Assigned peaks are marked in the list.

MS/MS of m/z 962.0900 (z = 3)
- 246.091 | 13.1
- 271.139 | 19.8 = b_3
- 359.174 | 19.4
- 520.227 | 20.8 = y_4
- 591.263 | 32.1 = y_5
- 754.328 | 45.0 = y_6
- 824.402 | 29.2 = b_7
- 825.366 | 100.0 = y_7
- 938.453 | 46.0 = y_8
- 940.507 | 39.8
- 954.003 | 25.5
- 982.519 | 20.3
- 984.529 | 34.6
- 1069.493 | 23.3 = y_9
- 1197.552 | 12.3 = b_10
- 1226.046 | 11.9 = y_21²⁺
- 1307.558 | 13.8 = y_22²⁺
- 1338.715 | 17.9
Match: GNVYYARPEFC(+57.02)TDNGAMIAYAGC(+57.02)QR
Confidence: 90%
Also possible: none
Modified residues: carbamidomethylation on C11 and carbamidomethylation on C23; Molecular formula: C123H182N36O39S3; Explained intensity: 67%; Bond coverage: 10 of 24; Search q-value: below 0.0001; Protein's organism: Pseudomonas putida; Precursor neutral mass: 2883.248 Da; Order not fixed by the main ion series: G1-V3, Y5-R7, P8-F10, C11-A16, G22-R25

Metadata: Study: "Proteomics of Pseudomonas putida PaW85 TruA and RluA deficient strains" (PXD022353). organism=Pseudomonas putida KT2440. Experimental condition: strain: PaW85 (KT2440 isogenic); material: whole cells; genotype: wild type; medium: M9 glucose + casamino acids; time: mid-log phase. The sample was digested using trypsin. The peptides were measured on LTQ Orbitrap XL.